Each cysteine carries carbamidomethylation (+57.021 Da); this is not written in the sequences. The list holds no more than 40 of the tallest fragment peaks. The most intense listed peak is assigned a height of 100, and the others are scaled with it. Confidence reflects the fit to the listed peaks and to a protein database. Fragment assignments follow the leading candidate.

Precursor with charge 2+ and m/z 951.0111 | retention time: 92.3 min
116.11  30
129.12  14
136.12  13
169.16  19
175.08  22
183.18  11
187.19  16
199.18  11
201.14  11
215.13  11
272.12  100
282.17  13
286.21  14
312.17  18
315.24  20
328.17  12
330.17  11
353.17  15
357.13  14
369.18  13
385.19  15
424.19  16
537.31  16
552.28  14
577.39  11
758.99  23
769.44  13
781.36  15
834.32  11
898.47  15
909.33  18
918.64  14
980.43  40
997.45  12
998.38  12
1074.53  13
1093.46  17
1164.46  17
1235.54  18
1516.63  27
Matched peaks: 175.08 = y1; 552.28 = y4; 781.36 = y6; 909.33 = y7; 980.43 = y8; 1093.46 = y9; 1164.46 = y10; 1235.54 = y11; 1516.63 = y14; 758.99 = y14(2+); 129.12 = b2; 272.12 = b3; 385.19 = b4; 357.13 = a4; 136.12 = imm Y
Best match: GAE[+14.0157]IPALAALAQNDYTIR
Match probability: 0.90
PTMs: methylation on E3
Formula: C84H137N23O27
Theoretical neutral mass: 1900.0054 Da
Explained intensity: 51%
Bonds covered: 11 of 17
Taxon: Salmonella phage
Measured neutral mass: 1900.008 Da
Residues whose order the peaks leave open: G1-A2, P5-L7, N13-D14, Y15-I17

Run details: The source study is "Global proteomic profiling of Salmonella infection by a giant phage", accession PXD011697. organism=Salmonella phage SPN3US. Experimental condition: material: cells; medium: M9CA medium with glucose. The protein sample was treated with trypsin for digestion. The spectra were recorded on Orbitrap Fusion Lumos. Fragment m/z values are accurate only to about 0.5.